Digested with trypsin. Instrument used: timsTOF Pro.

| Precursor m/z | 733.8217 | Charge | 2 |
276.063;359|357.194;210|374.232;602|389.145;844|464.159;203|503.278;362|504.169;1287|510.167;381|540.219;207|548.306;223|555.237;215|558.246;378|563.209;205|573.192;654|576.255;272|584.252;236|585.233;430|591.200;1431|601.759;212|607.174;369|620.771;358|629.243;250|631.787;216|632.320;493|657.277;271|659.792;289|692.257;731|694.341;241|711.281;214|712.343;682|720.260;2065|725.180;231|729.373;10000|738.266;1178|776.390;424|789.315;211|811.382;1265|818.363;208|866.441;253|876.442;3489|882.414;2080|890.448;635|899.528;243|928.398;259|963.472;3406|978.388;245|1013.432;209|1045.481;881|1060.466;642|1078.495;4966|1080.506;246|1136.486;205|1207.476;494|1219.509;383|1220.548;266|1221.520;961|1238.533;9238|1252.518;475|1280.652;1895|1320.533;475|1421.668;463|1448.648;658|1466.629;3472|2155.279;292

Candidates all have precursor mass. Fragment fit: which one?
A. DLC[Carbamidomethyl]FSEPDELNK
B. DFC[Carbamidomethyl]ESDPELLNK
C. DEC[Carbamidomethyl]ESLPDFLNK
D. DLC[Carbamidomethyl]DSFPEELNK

Choice D (DLC[Carbamidomethyl]DSFPEELNK).

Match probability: 99%
Fragment ions: 276.063 (int C[Carbamidomethyl]D) | 374.232 (y3) | 389.145 (b3) | 503.278 (y4) | 504.169 (b4) | 563.209 (a5) | 573.192 (b5-18) | 591.200 (b5) | 632.320 (y5) | 712.343 (y6-17) | 720.260 (b6-18) | 729.373 (y6) | 738.266 (b6) | 876.442 (y7) | 963.472 (y8) | 1078.495 (y9) | 1238.533 (y10) | 1320.533 (b11) | 1466.629 (p)